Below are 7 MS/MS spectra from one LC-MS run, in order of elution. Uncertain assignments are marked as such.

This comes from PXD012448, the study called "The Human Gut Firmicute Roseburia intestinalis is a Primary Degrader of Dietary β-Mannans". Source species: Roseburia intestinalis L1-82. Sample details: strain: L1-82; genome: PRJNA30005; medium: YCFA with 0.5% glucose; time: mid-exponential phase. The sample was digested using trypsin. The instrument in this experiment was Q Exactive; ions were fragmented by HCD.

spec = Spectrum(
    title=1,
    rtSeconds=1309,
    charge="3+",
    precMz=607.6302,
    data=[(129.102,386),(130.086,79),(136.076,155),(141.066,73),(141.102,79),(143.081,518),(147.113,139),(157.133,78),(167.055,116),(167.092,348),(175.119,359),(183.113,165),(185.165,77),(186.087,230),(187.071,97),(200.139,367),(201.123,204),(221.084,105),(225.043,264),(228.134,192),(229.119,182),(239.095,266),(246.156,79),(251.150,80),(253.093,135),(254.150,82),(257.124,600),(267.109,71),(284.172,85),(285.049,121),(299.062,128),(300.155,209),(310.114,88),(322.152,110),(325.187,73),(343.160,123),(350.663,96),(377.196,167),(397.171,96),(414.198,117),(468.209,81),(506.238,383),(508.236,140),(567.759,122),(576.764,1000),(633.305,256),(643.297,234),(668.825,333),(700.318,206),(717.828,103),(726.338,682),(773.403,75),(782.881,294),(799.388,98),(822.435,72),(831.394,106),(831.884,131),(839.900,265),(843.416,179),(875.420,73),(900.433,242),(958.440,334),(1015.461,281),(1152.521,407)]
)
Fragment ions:
m/z 143.08: b2
m/z 175.12: y1
m/z 183.11: internal-TV-H2O
m/z 186.09: internal-AN
m/z 187.07: internal-DA
m/z 200.14: internal-NL-CO
m/z 201.12: internal-TV
m/z 228.13: internal-NL
m/z 229.12: internal-LD
m/z 246.16: y2
m/z 251.15: internal-IH
m/z 253.09: internal-HD
m/z 257.12: b3
m/z 300.16: internal-LDA
m/z 343.16: internal-NLD
m/z 350.66: y5(2+)
m/z 377.20: y3
m/z 414.20: internal-ANLD
m/z 468.21: b5-NH3
m/z 506.24: y4
m/z 508.24: y8(2+)
m/z 567.76: y9-H2O(2+)
m/z 576.76: y9(2+)
m/z 633.31: y10(2+)
m/z 668.83: y11(2+)
m/z 700.32: y5
m/z 717.83: y12-NH3(2+)
m/z 726.34: y12(2+)
m/z 782.88: y13(2+)
m/z 799.39: y6
m/z 831.39: y14-NH3(2+)
m/z 839.90: y14(2+)
m/z 875.42: y15(2+)
m/z 900.43: y7
m/z 1015.46: y8
m/z 1152.52: y9
Best match: AANLDAIHDTVH[+57.0215]EMAR (favoured)

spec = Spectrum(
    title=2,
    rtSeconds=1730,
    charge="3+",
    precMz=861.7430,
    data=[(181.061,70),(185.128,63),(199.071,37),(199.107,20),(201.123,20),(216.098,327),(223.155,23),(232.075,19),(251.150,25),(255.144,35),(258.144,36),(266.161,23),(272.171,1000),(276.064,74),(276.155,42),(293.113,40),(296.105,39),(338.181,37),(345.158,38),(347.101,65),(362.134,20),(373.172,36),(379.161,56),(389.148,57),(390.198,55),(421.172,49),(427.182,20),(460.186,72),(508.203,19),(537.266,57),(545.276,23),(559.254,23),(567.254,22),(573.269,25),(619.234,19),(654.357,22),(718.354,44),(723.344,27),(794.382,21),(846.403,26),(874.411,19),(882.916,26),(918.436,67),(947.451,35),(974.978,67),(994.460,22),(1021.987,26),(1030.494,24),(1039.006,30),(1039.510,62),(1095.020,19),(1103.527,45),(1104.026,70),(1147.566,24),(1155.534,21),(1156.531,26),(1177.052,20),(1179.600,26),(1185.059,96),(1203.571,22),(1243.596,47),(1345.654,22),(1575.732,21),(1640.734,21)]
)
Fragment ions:
m/z 185.13: b2
m/z 255.14: y2-NH3
m/z 272.17: y2
m/z 345.16: b3
m/z 347.10: internal-AC[+57.0215]D
m/z 389.15: internal-C[+57.0215]DL
m/z 427.18: internal-PEEA
m/z 460.19: b4
m/z 545.28: a5
m/z 573.27: b5
m/z 654.36: y6-CH4SO
m/z 718.35: y6
m/z 1179.60: y11-CH4SO
m/z 1243.60: y11
Best match: IAC[+57.0215]DLVDEGHKTPEEAVAM[+15.9949]IDPR at M+1 (favoured)

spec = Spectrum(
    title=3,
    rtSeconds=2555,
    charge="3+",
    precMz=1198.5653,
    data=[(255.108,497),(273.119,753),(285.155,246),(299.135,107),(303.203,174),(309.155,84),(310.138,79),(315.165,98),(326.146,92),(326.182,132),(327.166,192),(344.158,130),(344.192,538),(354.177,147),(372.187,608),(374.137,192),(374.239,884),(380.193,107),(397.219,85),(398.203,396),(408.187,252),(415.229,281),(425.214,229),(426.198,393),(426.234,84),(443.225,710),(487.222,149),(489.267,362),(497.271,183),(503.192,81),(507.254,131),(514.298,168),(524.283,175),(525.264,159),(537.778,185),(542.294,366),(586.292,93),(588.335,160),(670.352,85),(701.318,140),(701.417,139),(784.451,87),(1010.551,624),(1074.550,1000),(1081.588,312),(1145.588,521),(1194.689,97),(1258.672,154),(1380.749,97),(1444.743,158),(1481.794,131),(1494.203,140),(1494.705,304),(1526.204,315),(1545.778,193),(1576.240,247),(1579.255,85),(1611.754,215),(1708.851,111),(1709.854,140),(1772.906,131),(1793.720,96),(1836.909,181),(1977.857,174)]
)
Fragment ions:
m/z 255.11: b3-H2O
m/z 273.12: b3
m/z 285.16: internal-NVA
m/z 303.20: y3
m/z 315.17: internal-TNV
m/z 344.19: a4
m/z 354.18: b4-H2O
m/z 372.19: b4
m/z 374.14: internal-PEM[+15.9949]
m/z 374.24: y4
m/z 415.23: a5
m/z 425.21: b5-H2O
m/z 426.20: b5-NH3
m/z 443.23: b5
m/z 487.22: internal-PEM[+15.9949]L
m/z 489.27: y5
m/z 514.30: a6
m/z 524.28: b6-H2O
m/z 525.26: b6-NH3
m/z 537.78: y10(2+)
m/z 542.29: b6
m/z 586.29: internal-PEM[+15.9949]LV
m/z 588.34: y6
m/z 670.35: b8
m/z 701.32: internal-PEM[+15.9949]LVD
m/z 701.42: y7
m/z 1010.55: y10-CH4SO
m/z 1074.55: y10
m/z 1081.59: y11-CH4SO
m/z 1145.59: y11
m/z 1258.67: y12
m/z 1444.74: y14
m/z 1481.79: y15-CH4SO
m/z 1545.78: y15
m/z 1576.24: y29(2+)
m/z 1611.75: y30(2+)
m/z 1708.85: y16
m/z 1709.85: y16+i
m/z 1772.91: y18-CH4SO
m/z 1836.91: y18
Best match: GTNVAVGAEN[+0.9840]MYYEEKGAYTGEIAPEM[+15.9949]LVDAGVK (uncertain); GTNVAVGAENMYYEEKGAYTGEIAPEM[+15.9949]LVDAGVK at M+1 (outside chance)

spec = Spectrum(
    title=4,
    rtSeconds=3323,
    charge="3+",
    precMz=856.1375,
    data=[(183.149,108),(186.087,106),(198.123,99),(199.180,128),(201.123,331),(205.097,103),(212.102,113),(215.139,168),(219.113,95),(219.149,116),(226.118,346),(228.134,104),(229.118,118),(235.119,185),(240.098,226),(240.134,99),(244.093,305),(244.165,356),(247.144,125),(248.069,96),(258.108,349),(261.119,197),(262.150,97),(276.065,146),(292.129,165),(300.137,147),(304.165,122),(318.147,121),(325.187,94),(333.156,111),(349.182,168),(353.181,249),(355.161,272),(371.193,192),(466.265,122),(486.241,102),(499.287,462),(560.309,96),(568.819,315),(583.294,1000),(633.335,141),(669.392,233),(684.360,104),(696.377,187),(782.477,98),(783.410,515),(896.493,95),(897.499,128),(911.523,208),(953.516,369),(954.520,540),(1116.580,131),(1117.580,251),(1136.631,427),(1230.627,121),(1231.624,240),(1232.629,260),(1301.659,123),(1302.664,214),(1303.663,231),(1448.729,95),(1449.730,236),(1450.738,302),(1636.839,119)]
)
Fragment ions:
m/z 240.10: b2-H2O
m/z 244.17: y2
m/z 258.11: b2
m/z 292.13: internal-FSG
m/z 325.19: internal-VPQ
m/z 353.18: b3-H2O
m/z 355.16: internal-PQE
m/z 371.19: b3
m/z 466.27: b4-H2O
m/z 499.29: y5
m/z 560.31: y11-NH3(2+)
m/z 568.82: y11(2+)
m/z 669.39: y7
m/z 684.36: b6
m/z 782.48: y8
m/z 911.52: y9
m/z 1117.58: b21-NH3(2+)
m/z 1136.63: y11
Best match: EQLIEALKNFSGVPQELGLPSAPK at M+1 (favoured); EQLIEALKN[+0.9840]FSGVPQELGLPSAPK (outside chance)

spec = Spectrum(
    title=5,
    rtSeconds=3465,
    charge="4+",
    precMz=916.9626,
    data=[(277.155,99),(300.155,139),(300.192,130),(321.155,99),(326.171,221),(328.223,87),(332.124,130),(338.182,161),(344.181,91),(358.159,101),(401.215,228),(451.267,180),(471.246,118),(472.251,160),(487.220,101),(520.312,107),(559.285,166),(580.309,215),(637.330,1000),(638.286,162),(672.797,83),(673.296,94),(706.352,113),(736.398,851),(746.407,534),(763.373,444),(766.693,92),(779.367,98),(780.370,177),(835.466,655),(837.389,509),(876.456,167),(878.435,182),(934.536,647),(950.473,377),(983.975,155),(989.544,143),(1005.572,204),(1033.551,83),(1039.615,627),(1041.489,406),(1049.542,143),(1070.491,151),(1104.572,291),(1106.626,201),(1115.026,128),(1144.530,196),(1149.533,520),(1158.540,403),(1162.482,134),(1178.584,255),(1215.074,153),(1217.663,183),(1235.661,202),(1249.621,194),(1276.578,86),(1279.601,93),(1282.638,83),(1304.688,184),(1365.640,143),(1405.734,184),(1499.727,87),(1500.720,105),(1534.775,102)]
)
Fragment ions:
m/z 277.16: internal-LY
m/z 300.16: internal-LGE
m/z 300.19: a3
m/z 321.16: y2-NH3
m/z 326.17: internal-IET-H2O
m/z 338.18: y2
m/z 344.18: internal-IET
m/z 451.27: y3
m/z 580.31: y4
m/z 637.33: y5
m/z 736.40: y6
m/z 835.47: y7
m/z 934.54: y8
m/z 983.98: b17(2+)
m/z 1005.57: y9
m/z 1041.49: b18(2+)
m/z 1106.63: y10
m/z 1115.03: b19(2+)
m/z 1149.53: b20-H2O(2+)
m/z 1158.54: b20(2+)
m/z 1215.07: b21(2+)
m/z 1217.66: y11-H2O
m/z 1235.66: y11
m/z 1279.60: b22(2+)
m/z 1365.64: b24(2+)
Best match: LVDETTGKEM[+15.9949]IRYDLGEDFSIETAVVVGELYR at M+1 (probable)

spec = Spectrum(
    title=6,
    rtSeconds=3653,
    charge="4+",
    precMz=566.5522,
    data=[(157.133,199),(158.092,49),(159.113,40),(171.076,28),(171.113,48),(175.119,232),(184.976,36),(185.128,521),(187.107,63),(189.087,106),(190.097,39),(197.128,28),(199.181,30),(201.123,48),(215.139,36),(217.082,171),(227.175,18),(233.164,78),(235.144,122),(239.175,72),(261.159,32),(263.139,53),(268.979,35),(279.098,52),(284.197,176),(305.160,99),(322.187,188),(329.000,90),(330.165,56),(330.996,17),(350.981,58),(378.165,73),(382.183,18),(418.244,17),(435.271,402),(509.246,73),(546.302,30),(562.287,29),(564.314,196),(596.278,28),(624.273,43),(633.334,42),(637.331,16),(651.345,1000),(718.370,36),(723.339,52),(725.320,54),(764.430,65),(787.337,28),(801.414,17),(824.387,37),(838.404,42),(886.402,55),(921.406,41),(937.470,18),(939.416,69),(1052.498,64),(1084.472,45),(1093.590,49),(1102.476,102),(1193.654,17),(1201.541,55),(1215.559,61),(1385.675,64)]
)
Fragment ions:
m/z 157.13: a2
m/z 158.09: y1-NH3
m/z 159.11: internal-VS-CO
m/z 171.11: internal-AV
m/z 175.12: y1
m/z 185.13: b2
m/z 187.11: internal-VS
m/z 189.09: internal-SE-CO
m/z 199.18: internal-LI-CO
m/z 201.12: internal-IS
m/z 217.08: internal-SE
m/z 227.18: internal-LI
m/z 233.16: internal-IF-CO
m/z 235.14: internal-VY-CO
m/z 261.16: internal-IF
m/z 263.14: internal-VY
m/z 279.10: internal-YD
m/z 284.20: b3
m/z 305.16: y2-NH3
m/z 322.19: y2
m/z 330.17: internal-SEL
m/z 378.17: internal-VYD
m/z 418.24: y3-NH3
m/z 435.27: y3
m/z 546.30: y4-H2O
m/z 562.29: b5
m/z 564.31: y4
m/z 633.33: y5-H2O
m/z 651.35: y5
m/z 764.43: y6
m/z 801.41: y14(2+)
m/z 1093.59: y9
m/z 1385.68: b13
Best match: IAVYDVSNAHVSELISEIFR at M+1 (secure)

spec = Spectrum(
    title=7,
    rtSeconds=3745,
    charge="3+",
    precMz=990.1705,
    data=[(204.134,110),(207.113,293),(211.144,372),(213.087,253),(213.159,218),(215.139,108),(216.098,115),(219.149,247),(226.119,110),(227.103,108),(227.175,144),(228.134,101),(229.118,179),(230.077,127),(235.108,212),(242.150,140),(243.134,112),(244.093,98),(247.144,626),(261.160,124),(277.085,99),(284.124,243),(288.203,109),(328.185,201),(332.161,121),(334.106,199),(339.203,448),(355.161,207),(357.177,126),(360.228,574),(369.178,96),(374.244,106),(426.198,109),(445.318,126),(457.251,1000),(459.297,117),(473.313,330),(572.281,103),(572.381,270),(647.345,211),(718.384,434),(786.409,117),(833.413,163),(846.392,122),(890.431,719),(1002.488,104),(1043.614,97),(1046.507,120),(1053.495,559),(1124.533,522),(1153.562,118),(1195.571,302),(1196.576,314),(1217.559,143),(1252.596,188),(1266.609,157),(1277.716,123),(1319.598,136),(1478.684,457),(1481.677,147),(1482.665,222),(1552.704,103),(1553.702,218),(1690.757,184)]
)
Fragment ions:
m/z 207.11: internal-AY-CO
m/z 213.09: internal-PD
m/z 213.16: internal-IV
m/z 215.14: internal-TI
m/z 216.10: internal-NT
m/z 219.15: a2
m/z 227.18: internal-LI
m/z 228.13: internal-GIG
m/z 229.12: internal-LD
m/z 235.11: internal-AY
m/z 244.09: internal-GDA
m/z 247.14: b2
m/z 261.16: internal-FL
m/z 277.09: internal-EM[+15.9949]
m/z 284.12: internal-PDA
m/z 288.20: y2
m/z 328.19: internal-VLD
m/z 334.11: internal-GEM[+15.9949]
m/z 355.16: internal-PDAA
m/z 357.18: internal-GIGE
m/z 360.23: b3
m/z 374.24: internal-FLI
m/z 426.20: internal-PDAAA
m/z 445.32: a4
m/z 473.31: b4
m/z 572.38: b5
m/z 647.35: y6
m/z 718.38: y7
m/z 833.41: y8
m/z 890.43: y9
m/z 1043.61: b10
m/z 1053.50: y10
m/z 1124.53: y11
m/z 1195.57: y12
m/z 1196.58: y12+i
m/z 1266.61: y13
m/z 1478.68: y15
m/z 1690.76: y17-CH4SO
Best match: VFLIVLDSVGIGEM[+15.9949]PDAAAYGDAGSNTIR at M+1 (secure)